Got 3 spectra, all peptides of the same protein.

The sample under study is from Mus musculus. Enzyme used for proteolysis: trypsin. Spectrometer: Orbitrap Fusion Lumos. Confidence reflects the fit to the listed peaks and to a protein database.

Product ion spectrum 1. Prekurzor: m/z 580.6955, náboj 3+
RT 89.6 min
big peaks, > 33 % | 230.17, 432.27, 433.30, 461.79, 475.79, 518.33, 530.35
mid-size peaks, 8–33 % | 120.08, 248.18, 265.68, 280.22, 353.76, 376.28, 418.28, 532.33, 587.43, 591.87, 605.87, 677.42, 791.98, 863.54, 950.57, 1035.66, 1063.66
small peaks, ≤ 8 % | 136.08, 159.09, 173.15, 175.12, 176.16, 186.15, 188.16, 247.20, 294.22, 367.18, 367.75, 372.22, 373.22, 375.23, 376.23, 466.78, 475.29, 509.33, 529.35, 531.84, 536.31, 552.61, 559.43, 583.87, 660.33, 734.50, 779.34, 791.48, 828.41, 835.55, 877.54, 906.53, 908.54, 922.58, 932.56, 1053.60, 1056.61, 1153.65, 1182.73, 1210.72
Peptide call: [+229.1629]-K[+229.1629]FESLFPGK[+229.1629], 0.99
Annotated peaks:
y3 530.35
b4++ 475.79
whole tag 230.17
b3++ 432.27
y2 433.30
b5++ 532.33
y1 376.28
imm(F) 120.08
b4 950.57
y4 677.42
y3++ 265.68
b6++ 605.87
a5 1035.66
b5 1063.66
b3 863.54
b1 587.43
y6 877.54
b4-H2O++ 466.78
a4 922.58
b1++ 294.22
a6 1182.73
b6 1210.72
b2++ 367.75
b4-H2O 932.56
y8 1153.65
b2 734.50
a3 835.55
a1 559.43

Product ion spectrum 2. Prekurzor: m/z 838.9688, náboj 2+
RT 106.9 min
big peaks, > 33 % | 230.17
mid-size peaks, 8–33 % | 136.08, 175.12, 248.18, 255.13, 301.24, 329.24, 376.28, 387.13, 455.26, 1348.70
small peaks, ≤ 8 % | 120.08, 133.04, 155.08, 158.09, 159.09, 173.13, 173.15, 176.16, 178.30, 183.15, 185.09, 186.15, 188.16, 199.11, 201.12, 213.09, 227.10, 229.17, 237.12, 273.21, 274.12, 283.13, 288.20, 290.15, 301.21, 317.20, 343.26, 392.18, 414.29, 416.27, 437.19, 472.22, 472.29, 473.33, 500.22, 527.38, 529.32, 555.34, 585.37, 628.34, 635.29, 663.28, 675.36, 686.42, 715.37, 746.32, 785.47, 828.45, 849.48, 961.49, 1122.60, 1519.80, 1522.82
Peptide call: [+229.1629]-VPEC[+57.0215]LYTLPSLR, 0.99
Annotated peaks:
whole tag 230.17
a1 301.24
y1 175.12
y11 1348.70
imm(Y) 136.08
b1 329.24
internal PEC[+57.0215] 387.13
y4-NH3 455.26
y4 472.29
internal PEC[+57.0215]L 500.22
imm(C(cam)) 133.04
y9 1122.60
y7 849.48
b5 828.45
y1-NH3 158.09
y6 686.42
y2 288.20
b3 555.34
b4 715.37
internal C[+57.0215]LY 437.19
y5 585.37
internal PEC[+57.0215]LY 663.28

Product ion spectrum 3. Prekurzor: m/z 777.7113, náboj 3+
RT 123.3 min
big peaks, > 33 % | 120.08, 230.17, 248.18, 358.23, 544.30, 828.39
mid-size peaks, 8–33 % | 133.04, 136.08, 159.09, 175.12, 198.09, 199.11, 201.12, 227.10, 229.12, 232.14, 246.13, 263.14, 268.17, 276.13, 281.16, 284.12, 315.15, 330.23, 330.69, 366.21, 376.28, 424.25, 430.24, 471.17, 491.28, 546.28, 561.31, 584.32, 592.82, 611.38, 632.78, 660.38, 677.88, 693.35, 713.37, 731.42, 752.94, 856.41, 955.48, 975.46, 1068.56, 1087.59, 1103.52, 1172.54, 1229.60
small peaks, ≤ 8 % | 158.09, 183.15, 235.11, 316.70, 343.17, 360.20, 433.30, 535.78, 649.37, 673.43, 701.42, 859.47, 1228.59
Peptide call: [+229.1629]-QPEEDFQC[+57.0215]IVYFWQGR, 0.99
Annotated peaks:
b5 828.39
imm(F) 120.08
b1 358.23
whole tag 230.17
y6 856.41
y7 955.48
imm(W) 159.09
imm(Y) 136.08
b6 975.46
b3 584.32
y4 546.28
y5 693.35
b4 713.37
imm(C(cam)) 133.04
y1 175.12
b7 1103.52
y2 232.14
a1 330.23
internal VY 263.14
y8 1068.56
internal PE-CO 199.11
y9 iso1 1229.60
internal PEED 471.17
internal PE 227.10
internal FQ 276.13
internal WQ 315.15
y3-NH3 343.17
y1-NH3 158.09
y9 1228.59
y3 360.20

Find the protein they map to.
Protein flightless-1 homolog (Flii, Q9JJ28).

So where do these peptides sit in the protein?
VPECLYTLPSLR (238-249), QPEEDFQCIVYFWQGR (977-992), KFESLFPGK (1009-1017).

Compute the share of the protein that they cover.
37 out of 1271 residues (3%).